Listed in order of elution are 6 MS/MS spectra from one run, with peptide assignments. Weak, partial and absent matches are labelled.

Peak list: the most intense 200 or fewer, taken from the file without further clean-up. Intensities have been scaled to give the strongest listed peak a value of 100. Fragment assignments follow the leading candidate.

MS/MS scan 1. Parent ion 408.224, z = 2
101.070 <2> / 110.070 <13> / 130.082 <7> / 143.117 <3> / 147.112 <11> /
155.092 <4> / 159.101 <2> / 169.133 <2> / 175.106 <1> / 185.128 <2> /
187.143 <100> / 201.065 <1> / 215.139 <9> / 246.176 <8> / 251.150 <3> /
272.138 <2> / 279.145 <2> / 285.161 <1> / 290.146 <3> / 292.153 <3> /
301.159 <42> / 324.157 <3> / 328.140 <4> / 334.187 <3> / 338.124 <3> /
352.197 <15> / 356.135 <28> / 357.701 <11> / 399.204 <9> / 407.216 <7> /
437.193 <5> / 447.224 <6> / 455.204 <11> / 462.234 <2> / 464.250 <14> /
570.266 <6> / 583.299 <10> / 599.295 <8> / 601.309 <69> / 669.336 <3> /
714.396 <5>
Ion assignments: 110.070 immonium H, 147.112 y1, 187.143 a2, 215.139 b2, 251.150 internal LH, 292.153 y5-18(2+), 301.159 y5(2+), 334.187 b3-18, 352.197 b3, 357.701 y6(2+), 447.224 y4-17, 455.204 internal HVMS, 464.250 y4, 583.299 y5-18, 601.309 y5, 669.336 b6, 714.396 y6
First choice: TLHVMSK
Reliability: 45%
Not ruled out: TIHGIM(ox)K (confidence 15%); another sequence or form (confidence 40%)
More than one sequence is compatible with the scan.
Measured neutral mass: 814.433 Da

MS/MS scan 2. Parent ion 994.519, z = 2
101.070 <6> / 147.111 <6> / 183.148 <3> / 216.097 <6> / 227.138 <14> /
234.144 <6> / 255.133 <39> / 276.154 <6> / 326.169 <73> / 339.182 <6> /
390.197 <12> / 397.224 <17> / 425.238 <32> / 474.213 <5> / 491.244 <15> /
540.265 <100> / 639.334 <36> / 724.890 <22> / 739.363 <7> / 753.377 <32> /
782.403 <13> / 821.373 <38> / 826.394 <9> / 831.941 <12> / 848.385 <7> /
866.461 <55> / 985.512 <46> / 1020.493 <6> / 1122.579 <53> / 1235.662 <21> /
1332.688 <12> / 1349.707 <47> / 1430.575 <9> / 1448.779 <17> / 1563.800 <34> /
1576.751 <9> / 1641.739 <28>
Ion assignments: 147.111 y1, 216.097 internal TN, 227.138 a2, 255.133 b2, 276.154 y2, 326.169 b3, 390.197 y3, 425.238 b4, 491.244 y4, 540.265 b5, 639.334 b6, 724.890 y13(2+), 739.363 y6, 753.377 b7, 782.403 y14(2+), 826.394 y7, 831.941 y15(2+), 866.461 b8, 985.512 parent-18(2+), 1122.579 y10, 1235.662 y11, 1332.688 y12-17, 1349.707 y12, 1448.779 y13, 1563.800 y14
First choice: (+26)-VEAVDVNLKPASTFTNEK
Reliability: 90%
Not ruled out: none
Backbone bonds with an ion: 13 of 17 | Measured neutral mass: 1987.023 Da | Residues the ladder does not order: V1-E2, K9-A11, T13-F14

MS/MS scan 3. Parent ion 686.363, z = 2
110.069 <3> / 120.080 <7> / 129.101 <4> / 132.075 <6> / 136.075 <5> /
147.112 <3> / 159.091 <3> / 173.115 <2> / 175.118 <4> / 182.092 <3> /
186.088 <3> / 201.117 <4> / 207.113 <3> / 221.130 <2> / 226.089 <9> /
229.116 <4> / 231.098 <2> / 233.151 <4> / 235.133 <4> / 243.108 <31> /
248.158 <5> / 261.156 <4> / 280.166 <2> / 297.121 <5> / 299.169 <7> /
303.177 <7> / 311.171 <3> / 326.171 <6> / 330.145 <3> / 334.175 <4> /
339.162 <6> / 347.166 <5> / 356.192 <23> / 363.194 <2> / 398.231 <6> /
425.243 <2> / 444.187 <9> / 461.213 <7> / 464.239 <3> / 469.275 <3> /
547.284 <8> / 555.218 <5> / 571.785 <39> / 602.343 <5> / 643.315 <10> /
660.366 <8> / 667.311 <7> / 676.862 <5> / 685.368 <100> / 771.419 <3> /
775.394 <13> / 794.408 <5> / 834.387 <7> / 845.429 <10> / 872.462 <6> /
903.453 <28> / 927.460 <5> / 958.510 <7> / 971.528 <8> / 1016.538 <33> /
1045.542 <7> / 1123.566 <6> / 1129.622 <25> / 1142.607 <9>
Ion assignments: 159.091 immonium W, 175.118 y1, 229.116 b2, 326.171 b3, 602.343 y5, 676.862 parent-18(2+), 845.429 y7, 958.510 y8, 1045.542 y9, 1142.607 y10
First choice: IDPSLNEAVWAR picked at isotope +1
Reliability: 75%
Not ruled out: NQLQLLDDREK (confidence 5%); another sequence or form (confidence 20%)
More than one sequence is compatible with the scan.
Measured neutral mass: 1370.711 Da (M+1 peak)

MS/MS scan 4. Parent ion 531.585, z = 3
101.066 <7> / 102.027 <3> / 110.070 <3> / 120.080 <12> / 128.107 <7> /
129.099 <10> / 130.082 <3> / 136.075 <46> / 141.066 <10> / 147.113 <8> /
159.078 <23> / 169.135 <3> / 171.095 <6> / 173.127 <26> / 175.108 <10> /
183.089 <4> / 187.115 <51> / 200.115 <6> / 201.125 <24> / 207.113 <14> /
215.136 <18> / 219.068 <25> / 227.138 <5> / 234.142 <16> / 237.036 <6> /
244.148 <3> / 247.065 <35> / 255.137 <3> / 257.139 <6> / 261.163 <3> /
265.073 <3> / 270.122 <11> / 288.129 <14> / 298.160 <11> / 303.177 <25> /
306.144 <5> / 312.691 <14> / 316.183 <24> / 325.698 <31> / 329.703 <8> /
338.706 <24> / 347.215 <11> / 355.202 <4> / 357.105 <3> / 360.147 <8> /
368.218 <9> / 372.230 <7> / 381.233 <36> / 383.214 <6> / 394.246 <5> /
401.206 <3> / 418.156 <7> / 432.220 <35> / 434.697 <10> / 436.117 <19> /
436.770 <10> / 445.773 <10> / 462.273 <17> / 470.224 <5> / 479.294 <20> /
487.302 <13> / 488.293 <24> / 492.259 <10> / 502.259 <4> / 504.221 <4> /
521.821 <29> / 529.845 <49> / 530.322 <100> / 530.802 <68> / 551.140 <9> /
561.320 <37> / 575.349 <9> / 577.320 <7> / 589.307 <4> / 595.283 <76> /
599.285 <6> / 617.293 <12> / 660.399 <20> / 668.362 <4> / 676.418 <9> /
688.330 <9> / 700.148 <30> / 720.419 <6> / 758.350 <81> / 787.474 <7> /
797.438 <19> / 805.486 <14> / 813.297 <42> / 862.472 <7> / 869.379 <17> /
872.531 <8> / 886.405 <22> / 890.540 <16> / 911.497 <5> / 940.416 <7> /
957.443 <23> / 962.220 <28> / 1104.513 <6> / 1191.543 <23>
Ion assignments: 120.080 immonium F, 136.075 immonium Y, 159.078 a2, 303.177 y2, 306.144 internal SFA, 401.206 b4, 432.220 y3, 434.697 y6-18(2+), 470.224 b5-18, 595.283 y4, 617.293 b6-18, 688.330 b7-18, 758.350 y5, 869.379 y6-17, 886.405 y6, 940.416 y7-17, 957.443 y7, 1104.513 y8, 1191.543 y9
First choice: GETISFAQYYEQR picked at isotope +1
Reliability: 95%
Not ruled out: none
Backbone bonds with an ion: 8 of 12 | Measured neutral mass: 1591.733 Da (M+1 peak) | Residues the ladder does not order: G1-I4, Q12-R13

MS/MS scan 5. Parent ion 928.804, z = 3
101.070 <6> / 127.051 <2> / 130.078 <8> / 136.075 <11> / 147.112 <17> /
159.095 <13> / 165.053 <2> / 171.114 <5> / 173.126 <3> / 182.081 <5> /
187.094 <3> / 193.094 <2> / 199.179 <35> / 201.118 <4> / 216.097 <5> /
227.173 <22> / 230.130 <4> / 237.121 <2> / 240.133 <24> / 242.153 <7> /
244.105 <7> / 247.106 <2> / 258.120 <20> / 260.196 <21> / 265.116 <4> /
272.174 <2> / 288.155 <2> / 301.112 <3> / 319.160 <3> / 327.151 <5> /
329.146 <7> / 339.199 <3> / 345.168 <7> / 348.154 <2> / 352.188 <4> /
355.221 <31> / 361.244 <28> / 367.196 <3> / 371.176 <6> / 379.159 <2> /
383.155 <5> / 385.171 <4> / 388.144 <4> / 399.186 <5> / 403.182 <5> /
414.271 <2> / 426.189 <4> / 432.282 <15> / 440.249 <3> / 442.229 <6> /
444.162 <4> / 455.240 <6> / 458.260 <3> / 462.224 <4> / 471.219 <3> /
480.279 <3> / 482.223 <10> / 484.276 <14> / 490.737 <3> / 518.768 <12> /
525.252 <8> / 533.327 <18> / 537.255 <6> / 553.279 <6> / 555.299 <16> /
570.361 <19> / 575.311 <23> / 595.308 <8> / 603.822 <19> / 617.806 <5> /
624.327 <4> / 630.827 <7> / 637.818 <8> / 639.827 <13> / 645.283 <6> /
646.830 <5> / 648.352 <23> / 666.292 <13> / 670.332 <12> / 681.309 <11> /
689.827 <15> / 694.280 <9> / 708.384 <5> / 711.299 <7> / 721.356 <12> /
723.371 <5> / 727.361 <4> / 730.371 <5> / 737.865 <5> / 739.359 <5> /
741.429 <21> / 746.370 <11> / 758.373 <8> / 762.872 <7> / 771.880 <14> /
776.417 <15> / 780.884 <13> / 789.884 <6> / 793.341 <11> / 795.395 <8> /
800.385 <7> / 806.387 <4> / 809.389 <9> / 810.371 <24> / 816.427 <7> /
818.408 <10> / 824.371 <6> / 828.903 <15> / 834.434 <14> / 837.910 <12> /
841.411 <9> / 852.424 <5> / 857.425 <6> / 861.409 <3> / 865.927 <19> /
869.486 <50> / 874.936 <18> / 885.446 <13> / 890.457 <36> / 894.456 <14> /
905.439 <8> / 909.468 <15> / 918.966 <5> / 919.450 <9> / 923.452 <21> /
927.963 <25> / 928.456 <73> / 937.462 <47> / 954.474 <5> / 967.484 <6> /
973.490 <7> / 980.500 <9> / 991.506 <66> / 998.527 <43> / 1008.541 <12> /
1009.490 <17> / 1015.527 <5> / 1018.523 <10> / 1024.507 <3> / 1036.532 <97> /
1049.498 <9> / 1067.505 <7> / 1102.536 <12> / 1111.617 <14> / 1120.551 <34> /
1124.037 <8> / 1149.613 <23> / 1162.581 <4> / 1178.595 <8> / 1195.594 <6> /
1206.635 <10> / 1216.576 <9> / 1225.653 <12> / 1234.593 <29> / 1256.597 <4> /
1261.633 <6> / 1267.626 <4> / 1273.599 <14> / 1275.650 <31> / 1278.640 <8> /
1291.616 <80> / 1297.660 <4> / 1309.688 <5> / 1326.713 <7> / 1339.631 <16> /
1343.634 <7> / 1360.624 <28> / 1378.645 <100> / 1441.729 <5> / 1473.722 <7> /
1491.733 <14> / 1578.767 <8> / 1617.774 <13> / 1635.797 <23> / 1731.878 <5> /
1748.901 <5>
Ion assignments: 101.070 immonium Q, 147.112 y1, 171.114 internal GL, 199.179 a2, 216.097 internal TN, 227.173 b2, 260.196 y2, 288.155 internal SLS, 301.112 internal GNE, 329.146 internal QEA, 361.244 y3, 367.196 internal N(-nh3)GLV, 383.155 internal DN(-nh3)GL, 388.144 internal SGNE, 414.271 y4-18, 432.282 y4, 442.229 internal IQEA, 484.276 b4, 533.327 y5, 617.806 y11(2+), 648.352 y6, 670.332 b6, 681.309 y13-17(2+), 689.827 y13(2+), 737.865 y14-17(2+), 746.370 y14(2+), 776.417 y7, 780.884 y15-18(2+), 789.884 y15(2+), 809.389 y16-18(2+), 818.408 y16(2+), 824.371 b8, 865.927 y17-18(2+), 874.936 y17(2+), 890.457 y8, 909.468 a9, 919.450 b9-18, 937.462 b9, 973.490 y9-18, 991.506 y9, 1008.541 a10, 1018.523 b10-18, 1036.532 b10, 1102.536 y10-18, 1120.551 y10, 1149.613 b11, 1206.635 b12, 1216.576 y11-18, 1234.593 y11, 1273.599 y12-18, 1275.650 b13-18, 1291.616 y12, 1360.624 y13-18, 1378.645 y13, 1473.722 y14-18, 1491.733 y14, 1578.767 y15, 1617.774 y16-18, 1635.797 y16
First choice: LIQEADN(-nh3)GLVLGSLSGNETNQDTATLK
Reliability: 60%
Not ruled out: another sequence or form (confidence 40%)
Measured neutral mass: 2783.390 Da

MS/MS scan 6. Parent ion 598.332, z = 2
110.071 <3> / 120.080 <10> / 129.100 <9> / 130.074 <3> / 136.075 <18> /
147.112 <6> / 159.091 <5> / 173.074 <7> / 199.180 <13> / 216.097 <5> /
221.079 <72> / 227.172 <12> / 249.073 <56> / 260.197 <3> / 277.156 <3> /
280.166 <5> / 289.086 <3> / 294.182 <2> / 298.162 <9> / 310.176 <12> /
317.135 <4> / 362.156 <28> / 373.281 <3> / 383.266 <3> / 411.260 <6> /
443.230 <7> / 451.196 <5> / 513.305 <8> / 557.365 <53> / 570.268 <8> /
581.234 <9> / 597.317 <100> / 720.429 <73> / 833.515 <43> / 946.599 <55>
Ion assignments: 136.075 immonium Y, 147.112 y1, 221.079 a2, 249.073 b2, 260.197 y2, 277.156 internal LY, 362.156 b3, 373.281 y3, 411.260 internal PSII, 557.365 y5, 720.429 y6, 833.515 y7, 946.599 y8
First choice: C(mmts)VLLYPSIIK picked at isotope +1
Reliability: 90%
Not ruled out: none
Backbone bonds with an ion: 7 of 9 | Measured neutral mass: 1194.649 Da (M+1 peak) | Residues the ladder does not order: C1-V2, P6-S7

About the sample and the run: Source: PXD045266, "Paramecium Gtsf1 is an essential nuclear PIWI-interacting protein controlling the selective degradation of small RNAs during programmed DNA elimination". Source organism: Paramecium triaurelia. Peptides were produced with trypsin as the protease. For these measurements the instrument was LTQ Orbitrap Elite.